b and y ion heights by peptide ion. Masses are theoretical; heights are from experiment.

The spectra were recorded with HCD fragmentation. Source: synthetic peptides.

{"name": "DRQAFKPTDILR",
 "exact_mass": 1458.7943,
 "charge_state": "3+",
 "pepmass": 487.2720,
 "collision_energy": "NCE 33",
 "mass": [175.119, 272.135, 288.203, 357.711, 400.194, 401.287, 421.758, 422.227, 471.231, 472.751, 516.314, 530.265, 617.362, 618.299, 714.414, 746.394, 842.509],
 "h": [15, 5, 4, 58, 7, 24, 3, 10, 28, 2, 28, 3, 48, 61, 100, 52, 4],
 "ion": ["y1", "b2", "y2", "y6++", "b3", "y3", "y7++", "b7++", "b4", "b8++", "y4", "b9++", "y5", "b5", "y6", "b6", "y7"]}

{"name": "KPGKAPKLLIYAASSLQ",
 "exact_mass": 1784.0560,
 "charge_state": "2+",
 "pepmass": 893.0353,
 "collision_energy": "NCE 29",
 "mass": [147.076, 226.155, 260.160, 283.176, 411.271, 482.309, 523.858, 605.390, 640.908, 676.427, 719.943, 763.459, 820.001, 933.624, 1046.708, 1209.772, 1351.846],
 "h": [71, 39, 22, 13, 28, 16, 12, 14, 53, 95, 68, 100, 71, 28, 54, 39, 18],
 "ion": ["y1", "b2", "y2", "b3", "b4", "b5", "b10++", "b11++", "b12++", "b13++", "b14++", "b15++", "b16++", "b9", "b10", "b11", "b13"]}

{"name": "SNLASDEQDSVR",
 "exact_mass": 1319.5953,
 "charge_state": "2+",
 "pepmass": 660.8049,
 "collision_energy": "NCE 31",
 "mass": [175.119, 202.082, 274.187, 315.166, 361.219, 386.203, 468.207, 473.235, 476.246, 560.267, 604.305, 733.348, 848.374, 935.406, 1006.444, 1119.528],
 "h": [8, 100, 2, 74, 12, 31, 1, 2, 8, 5, 14, 17, 24, 98, 80, 15],
 "ion": ["y1", "b2", "y2", "b3", "y3", "b4", "y8++", "b5", "y4", "y10++", "y5", "y6", "y7", "y8", "y9", "y10"]}